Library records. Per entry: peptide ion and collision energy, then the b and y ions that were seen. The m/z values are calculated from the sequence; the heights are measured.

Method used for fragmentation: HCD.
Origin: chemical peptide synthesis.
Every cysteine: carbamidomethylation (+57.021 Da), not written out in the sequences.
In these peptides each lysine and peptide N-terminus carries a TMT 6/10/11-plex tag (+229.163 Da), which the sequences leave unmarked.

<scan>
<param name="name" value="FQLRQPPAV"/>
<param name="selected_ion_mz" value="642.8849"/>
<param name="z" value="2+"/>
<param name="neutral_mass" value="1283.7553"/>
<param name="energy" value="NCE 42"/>
<MZ>118.086 189.123 286.176 377.239 383.229 387.745 451.774 500.301 505.297 548.827 584.345 618.381 667.389 774.482 780.473 902.541 908.531</MZ>
<i>0.02 0.04 0.56 0.32 1.00 0.75 0.18 0.14 0.69 0.08 0.05 0.34 0.04 0.24 0.07 0.03 0.08</i>
<assignment>"y1" "y2" "y3" "b1" "y4" "b4^2" "b5^2" "b6^2" "b2" "b7^2" "b8^2" "b3" "y6" "b4" "y7" "b5" "y8"</assignment>
</scan>

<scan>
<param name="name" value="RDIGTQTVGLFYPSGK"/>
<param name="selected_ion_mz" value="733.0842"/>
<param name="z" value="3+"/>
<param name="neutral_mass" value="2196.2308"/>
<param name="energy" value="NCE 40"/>
<MZ>251.153 309.195 376.276 386.271 386.729 433.297 450.759 501.283 520.329 550.817 579.327 614.382 617.382 635.869 671.404 709.404 772.451 780.445 900.510 927.514 1001.558 1040.598 1097.619 1100.626 1157.648 1270.732 1417.800</MZ>
<i>0.04 0.15 0.12 0.03 0.02 0.24 0.18 0.33 0.46 0.15 0.81 0.02 1.00 0.19 0.01 0.04 0.03 0.20 0.06 0.07 0.07 0.02 0.04 0.03 0.23 0.07 0.03</i>
<assignment>"b2^2" "y4^2" "y1" "b1" "b5^2" "y2" "b6^2" "b7^2" "y3" "b8^2" "b9^2" "b3" "y4" "b10^2" "b4" "b11^2" "b5" "y5" "b6" "y6" "b7" "y7" "y8" "b8" "b9" "b10" "b11"</assignment>
</scan>

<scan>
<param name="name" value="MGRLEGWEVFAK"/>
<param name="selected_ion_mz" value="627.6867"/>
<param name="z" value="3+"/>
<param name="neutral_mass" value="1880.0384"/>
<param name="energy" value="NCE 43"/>
<MZ>287.670 297.694 344.212 361.211 376.276 408.734 418.232 437.244 447.313 530.284 533.300 574.333 594.381 594.805 644.339 693.450 717.874 753.392 760.925 816.460 822.492 873.481 1059.561 1065.593 1188.603 1194.636 1287.672 1434.740</MZ>
<i>0.28 0.02 0.02 0.15 0.82 0.27 0.08 0.19 1.00 0.18 0.02 0.04 0.90 0.96 0.23 0.33 0.12 0.04 0.02 0.07 0.12 0.06 0.06 0.06 0.19 0.01 0.04 0.02</i>
<assignment>"b3^2" "y3^2" "b4^2" "b1" "y1" "b5^2" "b2" "b6^2" "y2" "b7^2" "y7^2" "b3" "y3" "b8^2" "b9^2" "y4" "b10^2" "b11^2" "y11^2" "b5" "y5" "b6" "b7" "y7" "b8" "y8" "b9" "b10"</assignment>
</scan>

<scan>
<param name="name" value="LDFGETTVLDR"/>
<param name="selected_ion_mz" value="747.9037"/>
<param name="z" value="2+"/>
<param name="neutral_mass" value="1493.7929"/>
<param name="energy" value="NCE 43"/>
<MZ>175.119 290.146 343.254 403.230 458.281 502.298 603.346 605.350 662.371 704.394 791.414 890.458 892.461 993.509 1037.526 1092.578 1152.553 1320.688</MZ>
<i>1.00 0.08 0.16 0.07 0.50 0.06 0.04 0.10 0.15 0.09 0.18 0.04 0.08 0.09 0.16 0.02 0.04 0.02</i>
<assignment>"y1" "y2" "b1" "y3" "b2" "y4" "y5" "b3" "b4" "y6" "b5" "y8" "b6" "b7" "y9" "b8" "y10" "b10"</assignment>
</scan>

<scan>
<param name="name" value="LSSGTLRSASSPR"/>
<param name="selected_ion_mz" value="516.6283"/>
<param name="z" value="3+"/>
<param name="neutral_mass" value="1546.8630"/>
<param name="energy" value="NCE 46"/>
<MZ>175.119 272.172 343.254 359.204 380.707 430.286 437.249 446.236 472.790 487.773 516.306 517.273 517.318 551.825 559.799 574.340 595.341 603.315 604.305 638.857 675.387 788.472 873.490</MZ>
<i>0.81 0.38 0.42 0.17 0.05 0.32 0.05 0.36 0.17 0.02 0.13 0.24 0.21 0.12 0.05 0.71 0.14 0.18 1.00 0.07 0.73 0.15 0.02</i>
<assignment>"y1" "y2" "b1" "y3" "y7^2" "b2" "y8^2" "y4" "b7^2" "y9^2" "b8^2" "y5" "b3" "b9^2" "y11^2" "b4" "b10^2" "y12^2" "y6" "b11^2" "b5" "b6" "y8"</assignment>
</scan>